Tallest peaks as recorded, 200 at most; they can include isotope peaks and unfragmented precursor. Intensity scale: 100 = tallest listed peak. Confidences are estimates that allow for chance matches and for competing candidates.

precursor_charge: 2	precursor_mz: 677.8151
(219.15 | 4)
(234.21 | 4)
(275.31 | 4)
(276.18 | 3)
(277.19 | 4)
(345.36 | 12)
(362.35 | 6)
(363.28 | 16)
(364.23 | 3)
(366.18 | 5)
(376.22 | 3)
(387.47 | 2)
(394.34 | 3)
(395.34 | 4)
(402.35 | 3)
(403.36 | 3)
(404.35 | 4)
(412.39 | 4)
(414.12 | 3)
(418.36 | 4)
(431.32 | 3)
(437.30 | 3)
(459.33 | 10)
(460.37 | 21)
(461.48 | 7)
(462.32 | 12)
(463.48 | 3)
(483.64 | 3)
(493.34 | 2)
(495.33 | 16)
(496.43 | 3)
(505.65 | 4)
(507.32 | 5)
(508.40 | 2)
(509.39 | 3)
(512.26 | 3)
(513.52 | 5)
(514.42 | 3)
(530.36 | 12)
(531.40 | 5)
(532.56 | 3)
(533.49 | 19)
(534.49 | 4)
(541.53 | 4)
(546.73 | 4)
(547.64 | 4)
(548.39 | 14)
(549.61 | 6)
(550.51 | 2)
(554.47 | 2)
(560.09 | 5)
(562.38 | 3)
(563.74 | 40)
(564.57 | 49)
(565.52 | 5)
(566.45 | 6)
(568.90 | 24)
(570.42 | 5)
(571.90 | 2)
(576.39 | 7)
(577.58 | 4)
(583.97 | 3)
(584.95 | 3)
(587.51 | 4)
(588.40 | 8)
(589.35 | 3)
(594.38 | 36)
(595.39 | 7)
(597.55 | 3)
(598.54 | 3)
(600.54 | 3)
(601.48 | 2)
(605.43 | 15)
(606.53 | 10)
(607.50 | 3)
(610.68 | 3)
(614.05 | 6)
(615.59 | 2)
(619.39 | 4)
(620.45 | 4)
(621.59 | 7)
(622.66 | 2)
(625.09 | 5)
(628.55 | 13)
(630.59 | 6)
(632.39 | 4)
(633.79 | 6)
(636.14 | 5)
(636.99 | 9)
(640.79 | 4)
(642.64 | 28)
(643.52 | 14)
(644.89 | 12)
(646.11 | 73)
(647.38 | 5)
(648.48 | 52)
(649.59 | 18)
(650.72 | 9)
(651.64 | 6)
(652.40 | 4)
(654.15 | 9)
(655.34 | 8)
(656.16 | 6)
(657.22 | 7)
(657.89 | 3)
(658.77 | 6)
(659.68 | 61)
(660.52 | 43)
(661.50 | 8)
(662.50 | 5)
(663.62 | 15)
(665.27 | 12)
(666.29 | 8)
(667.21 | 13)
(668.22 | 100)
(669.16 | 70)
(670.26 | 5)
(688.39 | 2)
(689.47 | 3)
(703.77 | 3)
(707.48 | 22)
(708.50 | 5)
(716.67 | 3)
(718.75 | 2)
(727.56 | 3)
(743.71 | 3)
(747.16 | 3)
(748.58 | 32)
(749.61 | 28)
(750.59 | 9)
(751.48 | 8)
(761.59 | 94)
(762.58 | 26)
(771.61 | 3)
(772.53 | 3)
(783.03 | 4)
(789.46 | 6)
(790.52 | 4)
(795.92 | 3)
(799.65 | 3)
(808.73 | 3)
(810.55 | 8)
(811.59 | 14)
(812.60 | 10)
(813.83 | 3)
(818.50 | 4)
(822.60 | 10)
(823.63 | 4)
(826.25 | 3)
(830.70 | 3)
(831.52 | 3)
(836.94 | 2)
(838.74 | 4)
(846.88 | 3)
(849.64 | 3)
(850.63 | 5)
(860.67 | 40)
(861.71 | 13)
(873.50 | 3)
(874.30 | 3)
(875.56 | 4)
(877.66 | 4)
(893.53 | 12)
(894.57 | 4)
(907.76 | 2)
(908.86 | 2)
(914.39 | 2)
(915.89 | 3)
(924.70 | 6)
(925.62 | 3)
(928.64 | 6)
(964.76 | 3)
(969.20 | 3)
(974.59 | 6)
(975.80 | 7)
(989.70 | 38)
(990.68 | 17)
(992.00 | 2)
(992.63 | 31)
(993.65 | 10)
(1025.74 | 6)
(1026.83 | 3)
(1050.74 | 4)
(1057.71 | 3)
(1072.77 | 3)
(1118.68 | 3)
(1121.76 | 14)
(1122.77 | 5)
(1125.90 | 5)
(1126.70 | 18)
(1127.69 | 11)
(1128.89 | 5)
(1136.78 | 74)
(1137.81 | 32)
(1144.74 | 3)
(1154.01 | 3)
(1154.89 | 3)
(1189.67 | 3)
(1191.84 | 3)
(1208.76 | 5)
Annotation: y3 at 363.28; y4 at 462.32; y5 at 533.49; y6 at 648.48; y7 at 761.59; y8 at 860.67; y9 at 989.70; y10 at 1136.78; y10(2+) at 568.90; y11(2+) at 642.64; b2 at 219.15; b4 at 495.33; b5 at 594.38; b6 at 707.48; b7 at 822.60; b8 at 893.53; b9 at 992.63; b10 at 1121.76; b11 at 1208.76; y3-H2O at 345.36; y10-H2O at 1118.68; b5-H2O at 576.39; b6-H2O at 689.47; b8-H2O at 875.56; b9-H2O at 974.59; y3 M+1 at 364.23; y4 M+1 at 463.48; b4 M+1 at 496.43; y5 M+1 at 534.49; b5 M+1 at 595.39; y6 M+1 at 649.59; b6 M+1 at 708.50; y7 M+1 at 762.58; b7 M+1 at 823.63; y8 M+1 at 861.71; b8 M+1 at 894.57; y9 M+1 at 990.68; b9 M+1 at 993.65; b10 M+1 at 1122.77; y10 M+1 at 1137.81
Possible peptides:
- AM[Oxidation]M[Oxidation]EVIDAVESK (0.99)
Elemental formula: C55H95N13O22S2
Calculated mass: 1353.6156 Da
Mass error: +0.0 ppm
Explained intensity: 37%
Backbone bonds with an ion: 11 of 11

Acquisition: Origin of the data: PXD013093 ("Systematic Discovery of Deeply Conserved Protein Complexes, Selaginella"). Species of origin: Selaginella moellendorffii. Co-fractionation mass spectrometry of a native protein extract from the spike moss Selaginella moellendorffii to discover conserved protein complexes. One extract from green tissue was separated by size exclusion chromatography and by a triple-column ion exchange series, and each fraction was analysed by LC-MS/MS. Recorded for this sample: run type: fraction series; material: green tissue; extract: native protein extract, size exclusion chromatography; fraction: SEC fraction 06. Digested with trypsin. Measurements were performed with Orbitrap Fusion Lumos as the instrument. MS2 resolution: low (0.5 m/z tolerance).